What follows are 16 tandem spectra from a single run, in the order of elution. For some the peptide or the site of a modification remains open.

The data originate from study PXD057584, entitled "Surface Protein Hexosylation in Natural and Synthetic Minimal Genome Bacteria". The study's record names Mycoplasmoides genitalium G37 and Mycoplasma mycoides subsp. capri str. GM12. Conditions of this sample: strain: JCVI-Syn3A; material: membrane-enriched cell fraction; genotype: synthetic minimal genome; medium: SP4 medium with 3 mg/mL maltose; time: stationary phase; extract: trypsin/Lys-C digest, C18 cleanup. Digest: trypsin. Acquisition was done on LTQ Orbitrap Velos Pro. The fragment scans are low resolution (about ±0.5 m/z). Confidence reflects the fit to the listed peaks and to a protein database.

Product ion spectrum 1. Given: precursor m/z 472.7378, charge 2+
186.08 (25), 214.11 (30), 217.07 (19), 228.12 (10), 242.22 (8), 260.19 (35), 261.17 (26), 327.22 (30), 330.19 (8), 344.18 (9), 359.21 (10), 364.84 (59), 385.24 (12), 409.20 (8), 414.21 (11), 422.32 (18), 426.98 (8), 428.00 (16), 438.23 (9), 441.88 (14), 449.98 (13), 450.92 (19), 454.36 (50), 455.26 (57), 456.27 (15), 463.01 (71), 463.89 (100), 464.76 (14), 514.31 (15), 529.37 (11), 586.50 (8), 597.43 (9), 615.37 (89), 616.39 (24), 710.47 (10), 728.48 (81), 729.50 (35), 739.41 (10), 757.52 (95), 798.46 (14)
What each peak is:
463.89  parent-H2O(2+)
615.37  y5
728.48  y6
364.84  y6(2+)
729.50  y6 13C
616.39  y5 13C
217.07  b2
422.32  y7(2+)
514.31  y4
798.46  b7
385.24  y3
710.47  y6-H2O
330.19  b3
Sequence: TDITETHK (prob. 99%)
Molecular formula: C39H65N11O16
Precursor error: -0.0 ppm
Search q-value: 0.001
Observed mass: 943.461 Da

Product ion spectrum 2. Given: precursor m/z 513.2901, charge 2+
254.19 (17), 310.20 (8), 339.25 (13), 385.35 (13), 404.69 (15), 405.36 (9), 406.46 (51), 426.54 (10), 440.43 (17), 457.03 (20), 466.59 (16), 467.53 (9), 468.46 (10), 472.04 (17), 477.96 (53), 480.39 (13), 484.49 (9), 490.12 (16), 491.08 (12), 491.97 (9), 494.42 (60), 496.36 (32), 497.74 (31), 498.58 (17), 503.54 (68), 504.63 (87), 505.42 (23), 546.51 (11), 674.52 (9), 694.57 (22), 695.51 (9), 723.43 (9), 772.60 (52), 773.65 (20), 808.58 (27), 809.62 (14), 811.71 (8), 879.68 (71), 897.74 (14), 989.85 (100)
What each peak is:
504.63  parent-H2O(2+)
879.68  b8
772.60  y7
808.58  b7
694.57  b6
773.65  y7 13C
254.19  b2
440.43  b8(2+)
809.62  b7 13C
480.39  b4
546.51  y5
695.51  b6 13C
Sequence: PRPETLNAK (prob. 98%)
Molecular formula: C44H76N14O14
Precursor error: -0.9 ppm
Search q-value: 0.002
Observed mass: 1024.566 Da

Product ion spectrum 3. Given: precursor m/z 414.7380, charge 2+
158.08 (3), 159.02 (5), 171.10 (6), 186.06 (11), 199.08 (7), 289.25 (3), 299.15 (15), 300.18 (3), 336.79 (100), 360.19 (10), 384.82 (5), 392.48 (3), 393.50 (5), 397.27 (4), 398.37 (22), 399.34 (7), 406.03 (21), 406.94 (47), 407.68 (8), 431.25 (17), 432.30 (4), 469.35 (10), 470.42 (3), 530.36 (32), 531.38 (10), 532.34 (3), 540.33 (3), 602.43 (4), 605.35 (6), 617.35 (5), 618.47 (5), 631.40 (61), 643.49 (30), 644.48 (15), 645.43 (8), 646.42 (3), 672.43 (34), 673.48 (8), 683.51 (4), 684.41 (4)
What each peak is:
530.36  y5
643.49  y6
398.37  b4
406.03  parent-H2O(2+)
431.25  y4
299.15  b3
644.48  y6 13C
186.06  b2
531.38  y5 13C
360.19  y3
469.35  b5
399.34  b4 13C
432.30  y4 13C
540.33  b6
289.25  y2
470.42  b5 13C
Sequence: (+57.02)-GAIVAANR (prob. 70%)
Observed mass: 827.461 Da

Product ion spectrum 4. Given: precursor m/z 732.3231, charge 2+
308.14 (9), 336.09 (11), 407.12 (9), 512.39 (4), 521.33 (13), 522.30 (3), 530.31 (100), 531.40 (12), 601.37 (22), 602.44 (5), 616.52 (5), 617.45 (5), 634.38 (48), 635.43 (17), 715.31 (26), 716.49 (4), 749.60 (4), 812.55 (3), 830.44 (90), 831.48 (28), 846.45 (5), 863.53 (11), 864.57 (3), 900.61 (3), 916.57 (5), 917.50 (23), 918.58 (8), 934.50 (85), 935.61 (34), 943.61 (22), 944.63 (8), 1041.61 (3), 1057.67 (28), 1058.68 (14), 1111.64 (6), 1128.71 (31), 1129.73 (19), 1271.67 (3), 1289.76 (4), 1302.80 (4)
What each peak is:
530.31  y4
830.44  y7
934.50  b8
634.38  b5
935.61  b8 13C
1128.71  y10
831.48  y7 13C
1057.67  y9
715.31  y6
917.50  b8-NH3
943.61  y8
601.37  y5
1129.73  y10 13C
635.43  b5 13C
1058.68  y9 13C
521.33  b4
531.40  y4 13C
336.09  b2
863.53  b7
407.12  b3
308.14  a2
918.58  b8-NH3 13C
944.63  y8 13C
1111.64  y10-NH3
616.52  b5-H2O
916.57  b8-H2O
602.44  y5 13C
846.45  b7-NH3
1289.76  b11
512.39  y4-H2O
716.49  y6 13C
749.60  b6
1271.67  b11-H2O
864.57  b7 13C
812.55  y7-H2O
522.30  b4 13C
Sequence: (+57.02)-DYANIDNAPEER (prob. 65%); or D(+57.02)YANIDNAPEER (prob. 10%)
Observed mass: 1462.632 Da

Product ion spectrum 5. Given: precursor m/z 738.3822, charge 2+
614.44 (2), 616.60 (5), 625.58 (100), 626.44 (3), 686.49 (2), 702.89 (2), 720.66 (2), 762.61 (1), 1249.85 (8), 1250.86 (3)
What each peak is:
625.58  y12(2+)
1249.85  y12
1250.86  y12 13C
Sequence: LIPTDSSGQDLTTK (prob. 55%)
Observed mass: 1474.750 Da

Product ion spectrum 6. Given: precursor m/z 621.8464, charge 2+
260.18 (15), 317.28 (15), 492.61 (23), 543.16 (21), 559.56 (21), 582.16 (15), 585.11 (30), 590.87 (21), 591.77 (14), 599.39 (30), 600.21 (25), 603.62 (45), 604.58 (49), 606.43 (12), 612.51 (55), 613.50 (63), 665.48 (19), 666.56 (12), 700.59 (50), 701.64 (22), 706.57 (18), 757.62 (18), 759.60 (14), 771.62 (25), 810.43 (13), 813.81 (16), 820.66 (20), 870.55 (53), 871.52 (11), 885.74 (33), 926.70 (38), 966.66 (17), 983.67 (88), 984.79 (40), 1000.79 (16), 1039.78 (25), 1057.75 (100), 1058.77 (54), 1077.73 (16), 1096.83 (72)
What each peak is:
1057.75  y10
983.67  b9
1096.83  b10
1058.77  y10 13C
870.55  b8
700.59  y6
603.62  y5
984.79  b9 13C
885.74  y8
771.62  y7
1039.78  y10-H2O
701.64  y6 13C
966.66  b9-NH3
1000.79  y9
871.52  b8 13C
Sequence: (+57.02)-KGDNAPMVIIK (prob. 75%); or K(+57.02)GDNAPMVIIK (prob. 15%)
Observed mass: 1241.678 Da

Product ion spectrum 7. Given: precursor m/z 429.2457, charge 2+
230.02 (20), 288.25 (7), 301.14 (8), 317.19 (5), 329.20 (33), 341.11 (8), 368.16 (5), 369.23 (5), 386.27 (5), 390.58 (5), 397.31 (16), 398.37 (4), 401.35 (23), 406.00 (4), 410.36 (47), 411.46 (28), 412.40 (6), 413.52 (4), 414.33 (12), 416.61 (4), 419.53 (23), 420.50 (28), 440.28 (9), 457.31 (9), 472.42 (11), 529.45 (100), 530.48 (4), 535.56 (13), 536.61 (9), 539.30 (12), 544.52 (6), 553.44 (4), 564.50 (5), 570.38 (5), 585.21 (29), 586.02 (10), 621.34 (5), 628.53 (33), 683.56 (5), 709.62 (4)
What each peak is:
529.45  y5
628.53  y6
329.20  b3
420.50  parent-H2O(2+)
401.35  y3
230.02  b2
472.42  y4
440.28  b5-NH3
457.31  b5
301.14  a3
288.25  y2
386.27  b4
683.56  b7
570.38  b6
368.16  b4-H2O
553.44  b6-NH3
530.48  y5 13C
Sequence: DNVGALLR (prob. 99%)
Molecular formula: C36H64N12O12
Precursor error: +0.2 ppm
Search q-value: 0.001
Observed mass: 856.477 Da

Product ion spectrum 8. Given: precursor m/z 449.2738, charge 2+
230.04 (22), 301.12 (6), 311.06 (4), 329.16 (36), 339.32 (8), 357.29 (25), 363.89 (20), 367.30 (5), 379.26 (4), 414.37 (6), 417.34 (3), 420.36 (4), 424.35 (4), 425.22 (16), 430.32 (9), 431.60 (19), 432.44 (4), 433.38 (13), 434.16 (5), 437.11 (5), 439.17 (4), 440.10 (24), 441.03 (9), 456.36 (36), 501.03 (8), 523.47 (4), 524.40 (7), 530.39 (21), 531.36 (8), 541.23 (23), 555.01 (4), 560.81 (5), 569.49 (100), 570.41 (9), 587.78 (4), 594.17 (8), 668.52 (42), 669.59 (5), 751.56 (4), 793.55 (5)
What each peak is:
569.49  y5
668.52  y6
456.36  y4
329.16  b3
357.29  y3
541.23  b5
230.04  b2
425.22  b4-NH3
570.41  y5 13C
339.32  y3-H2O
524.40  b5-NH3
301.12  a3
669.59  y6 13C
523.47  b5-H2O
424.35  b4-H2O
751.56  b7
Sequence: DNVIVPLK (prob. 99%)
Molecular formula: C41H72N10O12
Precursor error: -0.1 ppm
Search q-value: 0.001
Observed mass: 896.533 Da

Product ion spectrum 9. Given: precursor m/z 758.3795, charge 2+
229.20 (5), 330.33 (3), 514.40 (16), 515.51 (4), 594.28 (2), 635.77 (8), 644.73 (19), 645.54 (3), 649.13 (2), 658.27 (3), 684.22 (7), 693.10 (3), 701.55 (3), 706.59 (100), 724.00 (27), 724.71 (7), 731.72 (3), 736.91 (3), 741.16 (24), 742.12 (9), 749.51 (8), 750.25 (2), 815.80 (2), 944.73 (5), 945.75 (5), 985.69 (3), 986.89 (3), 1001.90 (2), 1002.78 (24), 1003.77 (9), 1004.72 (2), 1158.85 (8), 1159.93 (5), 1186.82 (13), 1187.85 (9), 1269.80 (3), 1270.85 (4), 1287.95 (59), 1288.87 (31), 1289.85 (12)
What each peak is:
1287.95  b14
1288.87  b14 13C
1002.78  y10
644.73  b14(2+)
514.40  b6
1186.82  b13
1187.85  b13 13C
1003.77  y10 13C
749.51  parent-H2O(2+)
1158.85  y11
944.73  b10
1159.93  y11 13C
1270.85  b14-NH3
515.51  y5
1269.80  b14-H2O
693.10  b15(2+)
701.55  y7
658.27  y13(2+)
985.69  y10-NH3
649.13  y13-H2O(2+)
815.80  b9
1001.90  b11
Sequence: SGGGVRPGFEGGQTPL (prob. 99%)
Molecular formula: C65H102N20O22
Precursor error: -2.2 ppm
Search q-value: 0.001
Observed mass: 1514.744 Da

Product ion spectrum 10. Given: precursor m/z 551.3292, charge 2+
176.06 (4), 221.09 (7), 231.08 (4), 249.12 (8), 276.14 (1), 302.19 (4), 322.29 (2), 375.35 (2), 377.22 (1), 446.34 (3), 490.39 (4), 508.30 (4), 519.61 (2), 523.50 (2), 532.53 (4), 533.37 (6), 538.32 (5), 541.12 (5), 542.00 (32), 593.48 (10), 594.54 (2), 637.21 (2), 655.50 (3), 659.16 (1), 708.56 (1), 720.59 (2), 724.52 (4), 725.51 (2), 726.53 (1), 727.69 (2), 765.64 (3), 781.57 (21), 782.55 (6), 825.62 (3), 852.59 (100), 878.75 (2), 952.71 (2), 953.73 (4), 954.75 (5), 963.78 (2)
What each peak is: none made
Sequence: unassigned
Observed mass: 1100.644 Da

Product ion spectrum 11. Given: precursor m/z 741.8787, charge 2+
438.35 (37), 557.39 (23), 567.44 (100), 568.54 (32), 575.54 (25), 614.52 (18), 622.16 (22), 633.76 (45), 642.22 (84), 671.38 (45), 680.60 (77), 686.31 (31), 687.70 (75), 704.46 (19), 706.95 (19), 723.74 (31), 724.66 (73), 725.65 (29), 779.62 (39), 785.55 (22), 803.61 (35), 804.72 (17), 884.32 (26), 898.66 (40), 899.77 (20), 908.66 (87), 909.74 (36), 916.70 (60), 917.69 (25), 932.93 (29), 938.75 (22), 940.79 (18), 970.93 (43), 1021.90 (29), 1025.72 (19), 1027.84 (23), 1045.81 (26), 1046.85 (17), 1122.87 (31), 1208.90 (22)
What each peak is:
567.44  y4
908.66  y7
642.22  y10(2+)
680.60  y5
916.70  b8
898.66  b8-H2O
779.62  y6
438.35  y3
909.74  y7 13C
803.61  b7
568.54  y4 13C
1122.87  y9
1021.90  y8
1045.81  b9
917.69  b8 13C
575.54  b5
557.39  b5-H2O
785.55  b7-H2O
1208.90  b10
899.77  b8-H2O 13C
704.46  b6
804.72  b7 13C
1046.85  b9 13C
Sequence: SLC(+57.02)TLEVIEYQK (prob. 99%)
Molecular formula: C65H107N15O22S
Precursor error: -0.5 ppm
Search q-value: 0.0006
Observed mass: 1481.743 Da

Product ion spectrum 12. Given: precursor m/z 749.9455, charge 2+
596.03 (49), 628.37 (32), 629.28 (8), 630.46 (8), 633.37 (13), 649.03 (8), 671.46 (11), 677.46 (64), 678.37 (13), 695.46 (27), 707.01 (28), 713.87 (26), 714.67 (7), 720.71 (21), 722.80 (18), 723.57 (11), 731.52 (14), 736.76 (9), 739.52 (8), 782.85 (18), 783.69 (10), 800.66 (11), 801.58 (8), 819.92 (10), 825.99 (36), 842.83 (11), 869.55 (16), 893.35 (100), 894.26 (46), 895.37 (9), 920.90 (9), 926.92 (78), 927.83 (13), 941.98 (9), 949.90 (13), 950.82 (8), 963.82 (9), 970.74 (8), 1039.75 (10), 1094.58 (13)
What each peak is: none made
Sequence: unknown
Observed mass: 1497.876 Da

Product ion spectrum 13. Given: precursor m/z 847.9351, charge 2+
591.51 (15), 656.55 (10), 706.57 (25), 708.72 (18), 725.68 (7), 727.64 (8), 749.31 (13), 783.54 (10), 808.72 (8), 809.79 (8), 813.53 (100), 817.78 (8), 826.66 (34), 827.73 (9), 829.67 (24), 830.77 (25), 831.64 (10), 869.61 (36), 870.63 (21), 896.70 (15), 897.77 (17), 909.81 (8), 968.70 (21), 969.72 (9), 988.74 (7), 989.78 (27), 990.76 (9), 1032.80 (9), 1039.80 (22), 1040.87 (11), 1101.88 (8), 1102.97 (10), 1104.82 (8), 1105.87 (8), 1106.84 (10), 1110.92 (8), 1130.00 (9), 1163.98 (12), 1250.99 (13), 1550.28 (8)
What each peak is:
869.61  y7
826.66  b9
989.78  b10
706.57  y6
1039.80  y9
968.70  y8
870.63  y7 13C
591.51  y5
1040.87  y9 13C
656.55  b7
990.76  b10 13C
827.73  b9 13C
969.72  y8 13C
808.72  b9-H2O
727.64  b8
1104.82  b11
Sequence: GILVDSAAVYDPAEFK (prob. 90%)
Molecular formula: C78H119N17O25
Precursor error: -0.4 ppm
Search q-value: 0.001
Observed mass: 1693.856 Da

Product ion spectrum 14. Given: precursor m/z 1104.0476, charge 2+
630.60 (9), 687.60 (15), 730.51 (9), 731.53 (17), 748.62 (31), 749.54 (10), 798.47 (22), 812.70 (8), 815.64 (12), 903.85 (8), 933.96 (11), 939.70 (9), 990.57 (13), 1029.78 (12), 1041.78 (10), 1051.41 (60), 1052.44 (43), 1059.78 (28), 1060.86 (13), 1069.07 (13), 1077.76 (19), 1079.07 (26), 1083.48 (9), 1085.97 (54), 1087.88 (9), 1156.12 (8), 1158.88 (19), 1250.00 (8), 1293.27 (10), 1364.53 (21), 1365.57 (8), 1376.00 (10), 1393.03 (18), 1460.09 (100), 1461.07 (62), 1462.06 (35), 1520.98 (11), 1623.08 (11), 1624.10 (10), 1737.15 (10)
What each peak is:
1460.09  y14
1461.07  y14 13C
748.62  b6
1158.88  y11
1393.03  b12
731.53  b6-NH3
687.60  y7
1029.78  y10
815.64  y8
1623.08  y15
1520.98  b13
1624.10  y15 13C
1737.15  y16
749.54  b6 13C
730.51  b6-H2O or y14(2+)
630.60  y6
Sequence: DLIENYPGFETIQGPDLASK (prob. 90%)
Molecular formula: C99H151N23O34
Precursor error: +0.6 ppm
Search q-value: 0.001
Observed mass: 2206.081 Da

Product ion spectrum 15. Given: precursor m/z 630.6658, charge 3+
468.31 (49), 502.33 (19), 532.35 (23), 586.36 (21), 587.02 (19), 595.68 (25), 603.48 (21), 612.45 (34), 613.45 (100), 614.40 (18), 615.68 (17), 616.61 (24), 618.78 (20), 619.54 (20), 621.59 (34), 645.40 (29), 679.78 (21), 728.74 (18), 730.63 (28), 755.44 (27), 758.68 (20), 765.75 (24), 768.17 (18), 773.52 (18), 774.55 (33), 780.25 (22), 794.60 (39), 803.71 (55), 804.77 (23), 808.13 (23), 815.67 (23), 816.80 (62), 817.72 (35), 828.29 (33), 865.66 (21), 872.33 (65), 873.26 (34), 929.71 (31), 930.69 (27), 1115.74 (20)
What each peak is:
872.33  b16(2+)
816.80  y15(2+)
645.40  y6 or y12(2+)
532.35  y5
808.13  y15-H2O(2+)
679.78  b12(2+)
758.68  y7 or y14-H2O(2+)
502.33  b9(2+)
Sequence: (+57.02)-SIVFPEGESEIIQSVAK (prob. 30%)
Observed mass: 1888.976 Da

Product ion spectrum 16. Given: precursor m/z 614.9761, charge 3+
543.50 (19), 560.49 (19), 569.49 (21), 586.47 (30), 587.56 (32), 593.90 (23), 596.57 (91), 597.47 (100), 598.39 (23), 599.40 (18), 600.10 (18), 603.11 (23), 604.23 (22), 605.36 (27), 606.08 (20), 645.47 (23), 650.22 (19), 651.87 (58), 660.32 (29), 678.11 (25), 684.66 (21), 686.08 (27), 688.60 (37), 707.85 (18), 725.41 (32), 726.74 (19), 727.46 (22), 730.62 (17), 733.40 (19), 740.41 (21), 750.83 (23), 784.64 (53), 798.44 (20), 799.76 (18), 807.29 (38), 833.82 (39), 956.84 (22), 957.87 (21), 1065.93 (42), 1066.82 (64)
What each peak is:
784.64  y6
807.29  y14(2+)
587.56  b11(2+)
686.08  y12(2+)
645.47  b6
750.83  y13(2+)
740.41  b7-H2O
650.22  y11(2+)
543.50  y9(2+)
799.76  b14(2+)
600.10  y10(2+)
Sequence: DDLEATITSLNNYFVK (prob. 75%)
Observed mass: 1841.906 Da